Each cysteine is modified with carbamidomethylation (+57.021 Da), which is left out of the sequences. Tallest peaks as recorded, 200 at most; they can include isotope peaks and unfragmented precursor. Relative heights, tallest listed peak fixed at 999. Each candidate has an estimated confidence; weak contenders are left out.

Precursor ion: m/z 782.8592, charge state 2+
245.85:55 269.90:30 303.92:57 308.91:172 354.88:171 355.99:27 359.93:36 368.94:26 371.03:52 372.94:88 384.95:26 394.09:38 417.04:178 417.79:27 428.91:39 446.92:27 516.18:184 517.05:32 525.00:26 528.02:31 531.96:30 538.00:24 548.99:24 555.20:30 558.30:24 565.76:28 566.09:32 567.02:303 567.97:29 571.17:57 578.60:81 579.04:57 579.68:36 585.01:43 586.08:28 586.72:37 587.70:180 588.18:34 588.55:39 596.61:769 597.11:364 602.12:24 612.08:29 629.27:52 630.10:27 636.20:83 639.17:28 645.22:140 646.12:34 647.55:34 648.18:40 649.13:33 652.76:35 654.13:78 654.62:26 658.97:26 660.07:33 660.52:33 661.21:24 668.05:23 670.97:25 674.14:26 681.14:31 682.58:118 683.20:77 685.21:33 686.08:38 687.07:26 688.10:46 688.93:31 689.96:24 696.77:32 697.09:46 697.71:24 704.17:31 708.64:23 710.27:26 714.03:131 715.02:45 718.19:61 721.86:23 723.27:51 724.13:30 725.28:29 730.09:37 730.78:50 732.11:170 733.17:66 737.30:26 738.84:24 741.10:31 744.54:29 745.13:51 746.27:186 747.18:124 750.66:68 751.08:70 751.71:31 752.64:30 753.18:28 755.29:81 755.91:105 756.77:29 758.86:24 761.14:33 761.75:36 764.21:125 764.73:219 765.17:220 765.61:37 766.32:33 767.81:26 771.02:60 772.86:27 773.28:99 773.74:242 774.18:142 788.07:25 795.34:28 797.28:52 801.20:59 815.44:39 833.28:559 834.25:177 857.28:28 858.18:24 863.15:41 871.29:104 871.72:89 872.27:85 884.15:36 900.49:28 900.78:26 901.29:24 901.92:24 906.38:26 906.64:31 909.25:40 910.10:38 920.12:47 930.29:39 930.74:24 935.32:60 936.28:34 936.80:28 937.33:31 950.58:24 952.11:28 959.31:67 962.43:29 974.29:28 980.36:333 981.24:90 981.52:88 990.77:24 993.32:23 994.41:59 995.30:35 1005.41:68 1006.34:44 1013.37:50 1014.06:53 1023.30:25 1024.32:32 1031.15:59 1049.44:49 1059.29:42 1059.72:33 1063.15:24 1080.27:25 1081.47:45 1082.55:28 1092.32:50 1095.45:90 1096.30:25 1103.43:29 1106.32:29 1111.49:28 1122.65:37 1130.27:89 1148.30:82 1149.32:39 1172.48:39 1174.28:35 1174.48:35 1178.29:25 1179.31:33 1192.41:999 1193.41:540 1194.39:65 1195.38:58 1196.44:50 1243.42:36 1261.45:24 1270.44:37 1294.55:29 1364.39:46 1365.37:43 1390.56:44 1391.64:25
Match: EAGDPDFSTEVLER
Confidence: 99%
Modifications: none; Calculated mass: 1563.7053 Da; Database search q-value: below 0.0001; Residues whose order the peaks leave open: E1-D4
Annotated peaks: 1192.41 (y10), 596.61 (y10++), 833.28 (y7), 1193.41 (y10 isotope), 980.36 (y8), 567.02 (b6-H2O), 773.74 (parent-H2O++), 746.27 (y6), 516.18 (y4), 587.70 (y10-H2O++), 417.04 (y3), 834.25 (y7 isotope), 354.88 (b4-H2O), 732.11 (b7), 645.22 (y5), 1095.45 (y9), 981.24 (y8 isotope), 1130.27 (b11-H2O), 372.94 (b4), 1148.30 (b11), 733.17 (b7 isotope), 801.20 (b8-H2O), 1390.56 (b13), 585.01 (b6), 1149.32 (b11 isotope), 1243.42 (b12-H2O), 1174.48 (y10-H2O), 646.12 (y5 isotope), 517.05 (y4 isotope), 567.97 (b6-H2O isotope), 355.99 (b4-H2O isotope), 1391.64 (b13 isotope), 1096.30 (y9 isotope), 1261.45 (b12)

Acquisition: Organism of origin: Rhizobium cf. leguminosarum. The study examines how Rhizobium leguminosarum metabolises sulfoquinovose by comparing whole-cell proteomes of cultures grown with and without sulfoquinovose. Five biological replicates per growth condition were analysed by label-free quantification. Sample conditions: material: whole cell lysate; treatment: sulfoquinovose. Digested with trypsin. Fragmentation: CID; instrument: LTQ Orbitrap Elite. Fragment m/z values are accurate only to about 0.5.